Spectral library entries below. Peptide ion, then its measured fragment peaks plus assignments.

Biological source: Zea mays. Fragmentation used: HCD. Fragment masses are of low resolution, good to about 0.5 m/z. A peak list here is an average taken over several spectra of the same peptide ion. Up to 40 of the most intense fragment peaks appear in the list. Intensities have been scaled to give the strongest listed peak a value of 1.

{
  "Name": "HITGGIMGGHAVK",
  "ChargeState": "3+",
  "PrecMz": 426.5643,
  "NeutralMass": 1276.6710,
  "masses": [169.2,178.2,234.2,246.2,253.2,266.2,291.3,301.3,317.4,323.2,325.3,329.3,352.3,353.3,365.3,383.2,394.3,422.3,438.3,448.3,454.3,466.3,467.3,474.4,508.3,511.4,533.4,551.4,552.4,553.3,554.3,561.4,568.4,569.4,579.4,580.4,681.4,699.5,700.5,824.5],
  "heights": [0.107,0.253,0.119,0.143,0.051,0.109,0.064,0.061,0.157,0.623,0.075,0.059,0.057,0.208,0.087,0.104,0.162,0.425,0.249,0.129,0.416,1.000,0.275,0.092,0.046,0.094,0.063,0.365,0.095,0.214,0.053,0.079,0.773,0.206,0.432,0.116,0.049,0.391,0.115,0.048],
  "annotation": ["","","","y(2)+","","","","","y(3)+","","","","b(3)+","","","","","","a(5)+","b(5)-H2O+","y(4)+","b(5)+","b(5)+ isotope","","","y(5)+","","","","","","b(6)-H2O+","y(6)+","y(6)+ isotope","b(6)+","b(6)+ isotope","","y(7)+","y(7)+ isotope","b(9)+"]
}
Confidence in the match: high, 99%